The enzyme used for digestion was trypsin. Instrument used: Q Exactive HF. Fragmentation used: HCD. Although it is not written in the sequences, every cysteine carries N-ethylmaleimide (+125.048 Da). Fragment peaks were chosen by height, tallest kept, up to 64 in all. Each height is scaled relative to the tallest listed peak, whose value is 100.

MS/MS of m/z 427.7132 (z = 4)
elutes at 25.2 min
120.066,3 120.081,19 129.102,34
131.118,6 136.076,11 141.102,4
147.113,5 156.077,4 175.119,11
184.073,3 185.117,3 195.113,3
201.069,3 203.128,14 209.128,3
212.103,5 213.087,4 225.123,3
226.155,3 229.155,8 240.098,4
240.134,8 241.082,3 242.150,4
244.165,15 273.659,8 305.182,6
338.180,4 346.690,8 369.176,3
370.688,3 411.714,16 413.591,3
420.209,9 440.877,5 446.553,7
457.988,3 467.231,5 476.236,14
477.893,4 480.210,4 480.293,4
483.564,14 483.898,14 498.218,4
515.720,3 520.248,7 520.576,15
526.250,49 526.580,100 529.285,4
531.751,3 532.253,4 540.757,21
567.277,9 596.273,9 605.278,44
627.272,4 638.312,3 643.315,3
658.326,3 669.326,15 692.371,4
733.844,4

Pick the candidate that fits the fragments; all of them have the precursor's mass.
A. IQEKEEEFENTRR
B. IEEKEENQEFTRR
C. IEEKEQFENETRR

A
b and y ions with a match: 12 for A, 2 for B and 4 for C.

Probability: 0.99
Peak annotations: 605.278 y9++, 540.757 y8++, 120.081 imm. F, 411.714 y6++, 669.326 y10++, 476.236 y7++, 175.119 y1, 596.273 y9-H2O++, 273.659 y4++, 446.553 y10+++, 467.231 y7-H2O++, 733.844 y11++, 242.150 b2, 529.285 y4-NH3, 338.180 y5++, 532.253 y12+++, 658.326 y5-NH3, 531.751 y8-H2O++, 225.123 b2-NH3